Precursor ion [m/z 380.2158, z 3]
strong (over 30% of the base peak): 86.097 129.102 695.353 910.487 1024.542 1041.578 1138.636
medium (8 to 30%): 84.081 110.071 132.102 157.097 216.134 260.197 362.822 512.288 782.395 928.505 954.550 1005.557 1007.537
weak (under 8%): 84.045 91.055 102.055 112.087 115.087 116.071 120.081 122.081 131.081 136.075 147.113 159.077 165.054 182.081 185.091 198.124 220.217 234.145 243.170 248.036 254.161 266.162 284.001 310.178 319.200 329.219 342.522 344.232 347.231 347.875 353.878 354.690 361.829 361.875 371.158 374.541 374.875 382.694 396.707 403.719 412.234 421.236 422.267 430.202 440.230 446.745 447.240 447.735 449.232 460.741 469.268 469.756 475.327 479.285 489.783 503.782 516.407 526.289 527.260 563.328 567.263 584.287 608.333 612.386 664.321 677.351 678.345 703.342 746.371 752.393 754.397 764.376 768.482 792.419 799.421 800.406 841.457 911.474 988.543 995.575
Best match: PSADRHKSKL - secure, 99%
Chemical formula: C48H83N17O15; Calculated monoisotopic mass: 1137.6255 Da; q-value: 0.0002; Measured neutral mass: 1137.626 Da
Identified fragments: y1 +L 132.102, y2 +K 260.197, y3 +S 347.231, y4 +K 475.327, y5 +H 612.386, y6 +R 768.482, y8 +AD 954.550, y9 +S 1041.578, b2 +PS 185.091, b4 +AD 371.158, b5 +R 527.260, b6 +H 664.321, b7 +K 792.419, b7^2 396.707, b8^2 +S 440.230, b9 +K 1007.537, y2-17 243.170, y3-18 329.219, y8-17^2 469.268, y9-17 1024.542, y9-18^2 512.288, a2 157.097, precursor-17^3 374.541, precursor 1138.636, int. SA-28 131.081, int. SA 159.077, int. KS-18 198.124, int. KS 216.134, int. HK 266.162, int. KSK 344.232, int. RHK 422.267, imm(K-17) 84.081, imm(L/I) 86.097, imm(H) 110.071, imm(R-17) 112.087

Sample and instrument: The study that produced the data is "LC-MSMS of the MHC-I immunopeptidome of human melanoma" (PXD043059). The sample is from Homo sapiens. Recorded for this sample: extract: MHC class I immunoprecipitated peptides. Which protease was used? None; the peptides were measured undigested. Instrument: orbitrap.